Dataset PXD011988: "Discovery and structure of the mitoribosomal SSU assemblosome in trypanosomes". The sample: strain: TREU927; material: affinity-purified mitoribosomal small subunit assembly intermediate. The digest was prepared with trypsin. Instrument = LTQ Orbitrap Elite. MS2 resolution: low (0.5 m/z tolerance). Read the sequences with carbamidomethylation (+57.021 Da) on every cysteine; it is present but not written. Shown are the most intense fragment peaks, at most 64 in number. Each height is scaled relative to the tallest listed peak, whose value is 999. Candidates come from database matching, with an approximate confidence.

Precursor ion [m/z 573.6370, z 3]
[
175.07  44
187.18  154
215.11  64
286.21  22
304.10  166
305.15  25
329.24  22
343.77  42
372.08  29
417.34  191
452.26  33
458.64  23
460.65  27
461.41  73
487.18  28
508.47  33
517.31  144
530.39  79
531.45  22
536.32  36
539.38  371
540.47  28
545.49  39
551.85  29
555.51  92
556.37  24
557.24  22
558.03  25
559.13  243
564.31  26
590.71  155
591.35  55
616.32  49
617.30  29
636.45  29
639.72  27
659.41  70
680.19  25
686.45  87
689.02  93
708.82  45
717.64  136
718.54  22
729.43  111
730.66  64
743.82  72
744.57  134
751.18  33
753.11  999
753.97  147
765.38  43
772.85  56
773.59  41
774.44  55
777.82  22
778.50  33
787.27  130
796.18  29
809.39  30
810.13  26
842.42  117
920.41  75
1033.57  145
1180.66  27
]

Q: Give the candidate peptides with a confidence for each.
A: YPDTPFAQLFPLPGR
Estimated confidence: 99%

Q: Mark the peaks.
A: 175.07 (y(1)), 215.11 (y(2)-NH3), 329.24 (y(3)), 517.31 (b(9)++), 539.38 (y(5)), 540.47 (y(5) M+1), 590.71 (b(10)++), 686.45 (y(6)), 744.57 (b(13)++), 778.50 (y(14)++), 920.41 (b(8)), 1033.57 (b(9)), 1180.66 (b(10))

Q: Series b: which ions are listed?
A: b8, b9, b10 and b13.

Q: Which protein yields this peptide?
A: Potassium voltage-gated channel, putative (Tb10.61.0090, Q387P8), residues 31 to 45.